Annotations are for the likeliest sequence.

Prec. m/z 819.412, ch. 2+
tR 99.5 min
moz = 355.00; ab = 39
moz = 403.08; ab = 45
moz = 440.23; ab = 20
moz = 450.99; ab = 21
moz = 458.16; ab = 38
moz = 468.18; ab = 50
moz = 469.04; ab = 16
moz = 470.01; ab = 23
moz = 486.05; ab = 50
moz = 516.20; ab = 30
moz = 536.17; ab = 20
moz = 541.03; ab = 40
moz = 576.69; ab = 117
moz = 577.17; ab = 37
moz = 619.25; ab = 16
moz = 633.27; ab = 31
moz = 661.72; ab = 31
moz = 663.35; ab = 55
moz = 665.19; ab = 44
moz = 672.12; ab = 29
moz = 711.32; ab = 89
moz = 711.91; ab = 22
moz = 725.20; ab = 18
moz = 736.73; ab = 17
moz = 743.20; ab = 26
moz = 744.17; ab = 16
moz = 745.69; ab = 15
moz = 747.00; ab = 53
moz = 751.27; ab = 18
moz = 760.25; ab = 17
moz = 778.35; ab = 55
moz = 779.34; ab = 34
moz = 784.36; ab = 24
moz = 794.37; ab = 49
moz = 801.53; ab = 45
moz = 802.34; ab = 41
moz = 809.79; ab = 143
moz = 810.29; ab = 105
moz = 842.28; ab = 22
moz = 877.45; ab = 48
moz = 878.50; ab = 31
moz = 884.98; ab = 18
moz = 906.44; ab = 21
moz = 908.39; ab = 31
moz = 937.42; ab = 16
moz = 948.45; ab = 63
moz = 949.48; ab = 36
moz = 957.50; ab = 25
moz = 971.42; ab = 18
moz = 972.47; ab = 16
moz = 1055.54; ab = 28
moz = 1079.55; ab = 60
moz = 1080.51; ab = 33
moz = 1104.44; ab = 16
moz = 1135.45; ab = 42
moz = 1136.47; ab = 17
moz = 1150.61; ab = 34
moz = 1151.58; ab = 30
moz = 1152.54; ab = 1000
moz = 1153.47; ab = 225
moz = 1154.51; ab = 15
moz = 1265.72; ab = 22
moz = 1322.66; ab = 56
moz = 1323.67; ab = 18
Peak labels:
y3	403.08
a5	458.16
b5-H2O	468.18
b5-H2O isotope	469.04
y4	516.20
y9++	576.69
y10++	633.27
y5	663.35
y12++	711.32
y6	794.37
parent-H2O++	810.29
y7	908.39
b9-H2O	957.50
y8	1055.54
y9-NH3	1135.45
y9-NH3 isotope	1136.47
y9	1152.54
y9 isotope	1153.47
y10	1265.72
y11	1322.66
y11 isotope	1323.67
Best candidate: ESVGLPFNMFLNNR, 99%
Molecular formula: C73H112N20O21S; Monoisotopic mass: 1636.8032 Da; Share of listed intensity explained: 60%; Backbone bonds with an ion: 10 of 13

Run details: Sample from Rhizobium cf. leguminosarum. The sample: material: whole cell lysate; treatment: sulfoquinovose. Digested with trypsin. Run on LTQ Orbitrap Elite, fragmented with CID. The fragment scans are low resolution (about ±0.5 m/z).